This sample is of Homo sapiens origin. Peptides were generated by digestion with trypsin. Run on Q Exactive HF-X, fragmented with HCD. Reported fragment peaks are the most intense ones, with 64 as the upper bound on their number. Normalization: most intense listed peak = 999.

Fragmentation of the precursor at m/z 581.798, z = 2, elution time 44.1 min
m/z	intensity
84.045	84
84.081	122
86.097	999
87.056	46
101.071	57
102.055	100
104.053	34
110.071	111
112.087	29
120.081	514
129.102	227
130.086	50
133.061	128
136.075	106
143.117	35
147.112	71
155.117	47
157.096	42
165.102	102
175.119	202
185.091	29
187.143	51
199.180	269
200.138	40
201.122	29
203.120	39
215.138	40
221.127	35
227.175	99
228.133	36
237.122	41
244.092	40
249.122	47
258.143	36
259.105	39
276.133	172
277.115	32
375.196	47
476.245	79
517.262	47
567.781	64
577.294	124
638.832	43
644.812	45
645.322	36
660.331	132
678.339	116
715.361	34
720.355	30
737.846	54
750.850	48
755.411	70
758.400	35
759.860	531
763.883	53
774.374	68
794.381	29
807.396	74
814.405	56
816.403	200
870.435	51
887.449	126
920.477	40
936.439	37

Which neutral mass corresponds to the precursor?
By the relation M = (m/z − 1.00728) × 2, M is 1161.581 Da.

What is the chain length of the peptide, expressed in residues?
It contains 10 residues.

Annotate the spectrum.
175.119: y1 +R
660.331: y6
774.374: y7 +N
887.449: y8 +L
276.133: b2 +FQ
870.435: y8-NH3
259.105: b2-NH3
84.045: imm Q-NH3
86.097: imm L/I
87.056: imm N
101.071: imm Q
112.087: imm R-NH3
120.081: imm F

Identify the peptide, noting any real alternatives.
FQLNPTDTAR, probability 99%
Apparently also in the isolation window: ILTERGYSFTTTAER (3+, m/z 582.30): b2 227.175, y3 375.196, y4 476.245, y5 577.294, y6 678.339, b8 920.477